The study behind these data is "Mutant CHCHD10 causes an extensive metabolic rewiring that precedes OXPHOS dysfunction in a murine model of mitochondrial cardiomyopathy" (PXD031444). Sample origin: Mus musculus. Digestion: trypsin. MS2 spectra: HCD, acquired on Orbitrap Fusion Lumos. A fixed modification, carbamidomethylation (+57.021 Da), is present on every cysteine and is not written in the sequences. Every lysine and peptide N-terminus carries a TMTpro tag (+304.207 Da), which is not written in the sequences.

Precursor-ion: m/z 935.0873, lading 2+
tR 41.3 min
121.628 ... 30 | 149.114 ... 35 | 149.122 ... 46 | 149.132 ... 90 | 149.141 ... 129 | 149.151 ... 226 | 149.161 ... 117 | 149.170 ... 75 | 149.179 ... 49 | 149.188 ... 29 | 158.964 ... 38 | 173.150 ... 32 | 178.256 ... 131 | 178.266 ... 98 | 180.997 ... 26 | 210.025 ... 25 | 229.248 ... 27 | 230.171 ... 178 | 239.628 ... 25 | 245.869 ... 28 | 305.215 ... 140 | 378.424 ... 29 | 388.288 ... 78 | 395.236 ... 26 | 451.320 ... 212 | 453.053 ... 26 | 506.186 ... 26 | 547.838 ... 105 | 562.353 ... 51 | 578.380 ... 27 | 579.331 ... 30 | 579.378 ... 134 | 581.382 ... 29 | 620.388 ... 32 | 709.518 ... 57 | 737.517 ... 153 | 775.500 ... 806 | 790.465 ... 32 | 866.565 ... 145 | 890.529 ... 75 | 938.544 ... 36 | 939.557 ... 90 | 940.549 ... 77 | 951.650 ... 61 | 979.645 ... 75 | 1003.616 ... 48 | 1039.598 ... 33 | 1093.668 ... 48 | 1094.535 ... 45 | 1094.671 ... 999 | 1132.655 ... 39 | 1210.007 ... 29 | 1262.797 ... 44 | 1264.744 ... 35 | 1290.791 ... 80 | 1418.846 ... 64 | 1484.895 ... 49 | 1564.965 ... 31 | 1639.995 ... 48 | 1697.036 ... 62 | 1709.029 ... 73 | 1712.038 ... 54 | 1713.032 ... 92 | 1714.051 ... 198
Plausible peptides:
- EKLDNLPK, 0.50
- KELDNLPK, 0.25
- none of these, 0.25
The order of two neighbouring residues is in doubt.
Measured neutral mass: 1868.160 Da
Fragment ions, taking the likeliest candidate:
121.628 ... 30 unknown | 149.114 ... 35 unknown | 149.122 ... 46 unknown | 149.132 ... 90 unknown | 149.141 ... 129 unknown | 149.151 ... 226 unknown | 149.161 ... 117 unknown | 149.170 ... 75 unknown | 149.179 ... 49 unknown | 149.188 ... 29 unknown | 158.964 ... 38 unknown | 173.150 ... 32 unknown | 178.256 ... 131 unknown | 178.266 ... 98 unknown | 180.997 ... 26 unknown | 210.025 ... 25 unknown | 229.248 ... 27 unknown | 230.171 ... 178 unknown | 239.628 ... 25 unknown | 245.869 ... 28 unknown | 305.215 ... 140 whole tag | 378.424 ... 29 unknown | 388.288 ... 78 unknown | 395.236 ... 26 unknown | 451.320 ... 212 y1 | 453.053 ... 26 unknown | 506.186 ... 26 unknown | 547.838 ... 105 b4(2+) | 562.353 ... 51 unknown | 578.380 ... 27 unknown | 579.331 ... 30 unknown | 579.378 ... 134 unknown | 581.382 ... 29 unknown | 620.388 ... 32 unknown | 709.518 ... 57 unknown | 737.517 ... 153 unknown | 775.500 ... 806 y4 | 790.465 ... 32 unknown | 866.565 ... 145 b2 | 890.529 ... 75 y5 | 938.544 ... 36 unknown | 939.557 ... 90 unknown | 940.549 ... 77 unknown | 951.650 ... 61 a3 | 979.645 ... 75 b3 | 1003.616 ... 48 y6 | 1039.598 ... 33 unknown | 1093.668 ... 48 unknown | 1094.535 ... 45 unknown | 1094.671 ... 999 b4 | 1132.655 ... 39 unknown | 1210.007 ... 29 unknown | 1262.797 ... 44 unknown | 1264.744 ... 35 unknown | 1290.791 ... 80 unknown | 1418.846 ... 64 b7 | 1484.895 ... 49 unknown | 1564.965 ... 31 unknown | 1639.995 ... 48 unknown | 1697.036 ... 62 unknown | 1709.029 ... 73 unknown | 1712.038 ... 54 unknown | 1713.032 ... 92 unknown | 1714.051 ... 198 unknown